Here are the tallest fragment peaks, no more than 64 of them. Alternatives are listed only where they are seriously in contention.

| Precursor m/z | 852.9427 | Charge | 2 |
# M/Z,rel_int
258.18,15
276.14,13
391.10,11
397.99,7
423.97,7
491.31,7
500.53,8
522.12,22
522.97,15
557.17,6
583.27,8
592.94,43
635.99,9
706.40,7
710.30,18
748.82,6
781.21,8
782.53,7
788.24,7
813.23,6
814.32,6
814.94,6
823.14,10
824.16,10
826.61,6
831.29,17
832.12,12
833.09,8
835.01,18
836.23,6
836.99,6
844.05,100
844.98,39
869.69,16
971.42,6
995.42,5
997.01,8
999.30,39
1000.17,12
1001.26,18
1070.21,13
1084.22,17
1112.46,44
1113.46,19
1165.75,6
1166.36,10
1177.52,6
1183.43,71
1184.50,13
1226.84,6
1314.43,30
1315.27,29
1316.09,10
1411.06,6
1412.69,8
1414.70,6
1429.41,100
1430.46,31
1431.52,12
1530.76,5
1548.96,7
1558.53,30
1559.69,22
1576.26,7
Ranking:
1. RPIITEASMLAMDEK [99%]
Mods: none
Intensity explained: 63%
Cleavages seen: 9 of 14
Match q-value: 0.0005
From protein: Large ribosomal subunit protein uL23 (rplW, A0A2T5IPA0)
Position in protein: 9-23
Species: Trichococcus patagoniensis
Observed mass: 1703.871 Da
Residues the ladder does not order: R1-E6
Marked peaks:
  276.14 y2
  391.10 y3
  522.12 y4
  592.94 y5
  710.30 b6
  781.21 b7
  836.99 y7
  844.05 precursor-H2O++
  971.42 a9
  995.42 y9
  999.30 b9
  1000.17 b9 iso1
  1112.46 b10
  1113.46 b10 iso1
  1166.36 b11-NH3
  1183.43 b11
  1184.50 b11 iso1
  1314.43 b12
  1315.27 b12 iso1
  1429.41 b13
  1430.46 b13 iso1
  1558.53 b14
  1559.69 b14 iso1

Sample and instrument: This one is from Trichococcus patagoniensis. Experimental condition: strain: DSM 18806T; material: cells; treatment: growth at 30 °C; extract: French press lysate, in-gel tryptic digest; fraction: gel slice d. The peptides result from digestion with trypsin. The measurements used LTQ Orbitrap as the mass spectrometer and CID for fragmentation. Fragment masses are of low resolution, good to about 0.5 m/z.